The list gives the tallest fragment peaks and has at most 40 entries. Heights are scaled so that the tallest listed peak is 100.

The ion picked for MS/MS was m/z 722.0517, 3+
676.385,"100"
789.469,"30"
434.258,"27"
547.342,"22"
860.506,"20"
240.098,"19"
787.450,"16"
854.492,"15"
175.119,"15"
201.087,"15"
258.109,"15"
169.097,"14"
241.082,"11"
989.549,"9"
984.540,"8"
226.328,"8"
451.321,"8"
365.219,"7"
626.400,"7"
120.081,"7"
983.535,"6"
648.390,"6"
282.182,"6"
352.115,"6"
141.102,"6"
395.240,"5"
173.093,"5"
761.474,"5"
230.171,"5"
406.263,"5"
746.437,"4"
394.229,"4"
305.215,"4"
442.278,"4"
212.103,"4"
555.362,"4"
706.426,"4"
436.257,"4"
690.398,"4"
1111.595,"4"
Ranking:
1) [TMTpro]-EIEIAEQEMPALM[Oxidation]ALR: 99%
Mods: a TMTpro tag on the N-terminus and oxidation on M13
Molecular formula: C87[13C]7H159N21[15N]2O30S2
Theoretical neutral mass: 2163.1240 Da
Error: +4.3 ppm
Explained intensity: 83%
Cleavages seen: 9 of 15
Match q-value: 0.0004
Source protein: Adenosylhomocysteinase-like 2 (Ahcyl2, A0A8I6ABA9)
Residues: 238-253
Species: Rattus norvegicus
Residues the ladder does not order: Q7-M9, A11-L15
Identified fragments: 175.119: y1; 690.398: y6; 787.450: y7; 394.229: y7^2+; 434.258: b1; 547.342: b2; 676.385: b3; 789.469: b4; 860.506: b5; 989.549: b6; 442.278: y4-CH4SO; 555.362: y5-CH4SO; 626.400: y6-CH4SO; 854.492: y8-CH4SO; 983.535: y9-CH4SO; 1111.595: y10-CH4SO; 406.263: a1; 648.390: a3; 761.474: a4; 141.102: int(PA-CO); 169.097: int(PA); 173.093: int(AE-CO); 201.087: int(AE); 240.098: int(EQ-H2O); 258.109: int(EQ); 282.182: int(PAL); 305.215: cleaved tag

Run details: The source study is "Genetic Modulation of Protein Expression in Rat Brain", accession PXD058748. organism=Rattus norvegicus. Sample details: material: whole brain. The enzyme used for digestion was trypsin. Fragmentation was carried out by HCD, with Orbitrap Fusion as the instrument.